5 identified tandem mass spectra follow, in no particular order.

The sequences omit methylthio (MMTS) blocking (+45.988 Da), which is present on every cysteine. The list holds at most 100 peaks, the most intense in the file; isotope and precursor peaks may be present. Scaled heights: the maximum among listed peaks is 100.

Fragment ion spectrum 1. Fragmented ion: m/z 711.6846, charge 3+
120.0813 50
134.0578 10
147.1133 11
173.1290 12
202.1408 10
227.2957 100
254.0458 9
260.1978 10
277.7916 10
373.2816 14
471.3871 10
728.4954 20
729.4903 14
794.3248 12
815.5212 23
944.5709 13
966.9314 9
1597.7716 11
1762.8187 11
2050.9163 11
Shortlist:
* YPFVNSCFNAESLEIILK (probable)
Order not fixed by the main ion series: Y1-A10, L13-I15
Annotated peaks: 120.0813 imm. F, 147.1133 y1, 260.1978 y2, 373.2816 y3, 728.4954 y6, 815.5212 y7, 944.5709 y8

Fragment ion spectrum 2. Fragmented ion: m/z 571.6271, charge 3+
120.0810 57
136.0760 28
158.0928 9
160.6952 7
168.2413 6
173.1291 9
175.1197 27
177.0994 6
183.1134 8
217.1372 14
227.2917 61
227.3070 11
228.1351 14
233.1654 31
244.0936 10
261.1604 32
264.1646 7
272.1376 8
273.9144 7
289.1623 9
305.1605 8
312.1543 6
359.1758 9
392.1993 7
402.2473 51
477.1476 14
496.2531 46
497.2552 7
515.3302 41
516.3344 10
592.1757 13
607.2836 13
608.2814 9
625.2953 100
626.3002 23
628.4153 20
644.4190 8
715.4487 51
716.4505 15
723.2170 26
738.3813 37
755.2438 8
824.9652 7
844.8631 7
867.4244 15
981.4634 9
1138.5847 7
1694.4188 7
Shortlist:
* FLMLNLNEIESSFR (secure)
Order not fixed by the main ion series: F1-L2, L4-L6, S11-F13
Annotated peaks: 120.0810 imm. F, 158.0928 y1-NH3, 175.1197 y1, 228.1351 internal LN, 233.1654 a2, 244.0936 internal NE, 261.1604 b2, 305.1605 y2-NH3, 359.1758 internal MLN, 392.1993 b3, 496.2531 y4, 497.2552 y4+i, 607.2836 y5-H2O, 608.2814 y5-H2O+i, 625.2953 y5, 626.3002 y5+i, 738.3813 y6, 867.4244 y7, 981.4634 y8

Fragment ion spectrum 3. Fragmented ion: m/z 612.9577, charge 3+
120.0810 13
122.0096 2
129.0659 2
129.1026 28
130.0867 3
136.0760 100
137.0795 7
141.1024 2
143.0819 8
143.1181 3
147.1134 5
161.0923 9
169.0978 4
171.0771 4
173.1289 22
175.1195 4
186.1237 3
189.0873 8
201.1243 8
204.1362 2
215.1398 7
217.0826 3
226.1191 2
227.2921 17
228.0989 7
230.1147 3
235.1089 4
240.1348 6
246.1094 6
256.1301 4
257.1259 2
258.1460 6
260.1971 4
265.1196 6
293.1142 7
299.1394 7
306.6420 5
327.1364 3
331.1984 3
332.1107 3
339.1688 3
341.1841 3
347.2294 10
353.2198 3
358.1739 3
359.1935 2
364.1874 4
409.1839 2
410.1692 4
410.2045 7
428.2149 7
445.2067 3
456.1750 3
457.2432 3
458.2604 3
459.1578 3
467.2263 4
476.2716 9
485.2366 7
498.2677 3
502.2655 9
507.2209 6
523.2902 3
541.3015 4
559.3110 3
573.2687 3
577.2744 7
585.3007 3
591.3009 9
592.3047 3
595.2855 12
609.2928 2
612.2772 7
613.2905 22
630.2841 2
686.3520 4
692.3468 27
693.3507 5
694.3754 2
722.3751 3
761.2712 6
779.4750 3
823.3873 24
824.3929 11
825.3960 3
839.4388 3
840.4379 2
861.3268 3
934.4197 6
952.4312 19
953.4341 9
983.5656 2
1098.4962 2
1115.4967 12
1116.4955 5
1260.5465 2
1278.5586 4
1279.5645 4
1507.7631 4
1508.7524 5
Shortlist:
* STGISLYYEMTDESLK (secure)
Order not fixed by the main ion series: S1-T2, S5-L6
Annotated peaks: 129.1026 y1-H2O, 130.0867 y1-NH3, 136.0760 imm. Y, 137.0795 imm. Y+i, 147.1134 y1, 161.0923 a2, 171.0771 b2-H2O, 173.1289 internal IS-CO, 189.0873 b2, 201.1243 internal IS, 217.0826 internal TD, 228.0989 b3-H2O, 240.1348 internal GIS-H2O, 246.1094 b3, 258.1460 internal GIS, 260.1971 y2, 265.1196 internal YE-CO, 293.1142 internal YE, 299.1394 internal YY-CO, 327.1364 internal YY, 331.1984 a4, 332.1107 internal DES, 341.1841 b4-H2O, 347.2294 y3, 359.1935 b4, 364.1874 internal SLY, 428.2149 b5-H2O, 456.1750 internal YYE, 458.2604 y4-H2O, 476.2716 y4, 541.3015 b6-H2O, 559.3110 b6, 591.3009 y5, 592.3047 y5+i, 692.3468 y6, 693.3507 y6+i, 694.3754 a7, 722.3751 b7, 823.3873 y7, 824.3929 y7+i, 825.3960 y7+2i, 934.4197 y8-H2O, 952.4312 y8, 953.4341 y8+i, 1115.4967 y9, 1116.4955 y9+i, 1260.5465 y10-H2O, 1278.5586 y10, 1279.5645 y10+i

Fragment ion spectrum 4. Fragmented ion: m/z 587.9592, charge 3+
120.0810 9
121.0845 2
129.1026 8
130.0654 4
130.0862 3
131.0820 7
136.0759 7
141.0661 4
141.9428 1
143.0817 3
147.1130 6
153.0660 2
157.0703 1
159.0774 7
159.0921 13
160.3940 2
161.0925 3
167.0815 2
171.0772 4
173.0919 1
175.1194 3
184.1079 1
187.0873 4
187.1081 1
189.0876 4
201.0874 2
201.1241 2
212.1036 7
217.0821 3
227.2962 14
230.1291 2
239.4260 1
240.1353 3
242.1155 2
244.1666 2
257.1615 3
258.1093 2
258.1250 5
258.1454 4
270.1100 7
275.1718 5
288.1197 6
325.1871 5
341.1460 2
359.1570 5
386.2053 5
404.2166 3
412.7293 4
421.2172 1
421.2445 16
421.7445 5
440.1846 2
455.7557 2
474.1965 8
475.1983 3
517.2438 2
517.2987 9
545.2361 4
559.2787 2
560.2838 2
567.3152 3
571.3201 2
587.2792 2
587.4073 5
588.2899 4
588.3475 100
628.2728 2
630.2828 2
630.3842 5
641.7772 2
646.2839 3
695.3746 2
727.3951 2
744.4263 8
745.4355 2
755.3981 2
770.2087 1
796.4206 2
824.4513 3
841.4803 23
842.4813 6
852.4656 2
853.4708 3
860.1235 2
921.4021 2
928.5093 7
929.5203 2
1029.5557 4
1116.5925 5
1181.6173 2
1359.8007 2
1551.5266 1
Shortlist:
* ASEAWTSTSPNLLEQK (secure)
Order not fixed by the main ion series: A1-S2
Annotated peaks: 129.1026 y1-H2O, 130.0862 y1-NH3, 131.0820 a2, 141.0661 b2-H2O, 147.1130 y1, 159.0774 b2, 159.0921 imm. W, 161.0925 internal TS-CO, 171.0772 internal TS-H2O, 173.0919 internal EA-CO, 184.1079 internal PN-CO, 189.0876 internal TS, 201.0874 internal EA, 212.1036 internal PN, 217.0821 internal SE, 230.1291 internal AW-CO, 257.1615 y2-H2O, 258.1093 internal EQ, 258.1250 internal AW, 258.1454 y2-NH3, 270.1100 b3-H2O, 275.1718 y2, 288.1197 b3, 325.1871 internal PNL, 341.1460 b4-H2O, 359.1570 b4, 386.2053 y3-H2O, 404.2166 y3, 412.7293 y7-NH3^2, 421.2445 y7^2, 421.7445 y7^2+i, 455.7557 y8-H2O^2, 474.1965 internal SEAW, 475.1983 internal SEAW+i, 517.2438 a5, 517.2987 y4, 545.2361 b5, 567.3152 internal PNLLE, 628.2728 b6-H2O, 630.3842 y5, 646.2839 b6, 695.3746 internal PNLLEQ, 727.3951 y6-NH3, 744.4263 y6, 745.4355 y6+i, 824.4513 y7-NH3, 841.4803 y7, 842.4813 y7+i, 921.4021 b9, 928.5093 y8, 929.5203 y8+i, 1029.5557 y9, 1116.5925 y10

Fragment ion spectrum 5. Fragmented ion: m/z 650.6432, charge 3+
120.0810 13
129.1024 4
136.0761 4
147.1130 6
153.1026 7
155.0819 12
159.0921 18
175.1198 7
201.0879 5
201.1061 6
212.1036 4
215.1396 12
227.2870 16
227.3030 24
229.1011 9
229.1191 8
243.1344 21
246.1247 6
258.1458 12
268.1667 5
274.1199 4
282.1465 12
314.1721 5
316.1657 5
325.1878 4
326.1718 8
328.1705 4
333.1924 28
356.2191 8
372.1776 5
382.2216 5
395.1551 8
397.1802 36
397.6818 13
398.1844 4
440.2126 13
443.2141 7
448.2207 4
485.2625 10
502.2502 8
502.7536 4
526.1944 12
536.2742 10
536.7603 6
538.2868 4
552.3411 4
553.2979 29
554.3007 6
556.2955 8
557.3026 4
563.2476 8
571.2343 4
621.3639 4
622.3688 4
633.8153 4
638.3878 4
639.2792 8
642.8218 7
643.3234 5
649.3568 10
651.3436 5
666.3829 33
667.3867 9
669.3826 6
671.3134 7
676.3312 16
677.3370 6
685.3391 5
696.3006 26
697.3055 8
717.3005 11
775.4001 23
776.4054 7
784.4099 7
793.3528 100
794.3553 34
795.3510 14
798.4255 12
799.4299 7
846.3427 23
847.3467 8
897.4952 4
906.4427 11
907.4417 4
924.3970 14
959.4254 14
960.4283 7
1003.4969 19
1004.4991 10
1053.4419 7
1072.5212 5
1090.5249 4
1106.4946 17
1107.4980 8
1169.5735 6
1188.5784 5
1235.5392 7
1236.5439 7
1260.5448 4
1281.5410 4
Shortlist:
* LELELAEVEMPGLMACR (secure)
Order not fixed by the main ion series: L1-E2, L5-A6, A15-C16
Annotated peaks: 175.1198 y1, 215.1396 a2, 243.1344 b2, 268.1667 internal PGL, 314.1721 internal ELA, 356.2191 b3, 372.1776 internal ELE, 395.1551 y3, 397.1802 y7^2, 397.6818 y7^2+i, 398.1844 y7^2+2i, 443.2141 internal ELAE, 485.2625 b4, 526.1944 y4, 639.2792 y5, 669.3826 b6, 696.3006 y6, 697.3055 y6+i, 793.3528 y7, 794.3553 y7+i, 798.4255 b7, 799.4299 b7+i, 897.4952 b8, 924.3970 y8, 1053.4419 y9, 1281.5410 y11

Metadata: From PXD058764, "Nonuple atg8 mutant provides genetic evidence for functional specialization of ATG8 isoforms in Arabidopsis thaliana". The sample is from Arabidopsis thaliana. The study tests whether the nine ATG8 isoforms of Arabidopsis thaliana have specialised functions, using a nonuple atg8 mutant complemented with single isoforms. Proximity labelling proteomics (TurboID fused to ATG8A or ATG8H, with TurboID alone as control) in seedlings under nitrogen starvation or control medium identifies isoform-specific interactors. The sample: strain: Col-0; material: seedlings, 7-day-old; extract: streptavidin pull-down of biotinylated proteins, on-bead trypsin digest. Protease: trypsin. Measured on Orbitrap Exploris 480 (HCD).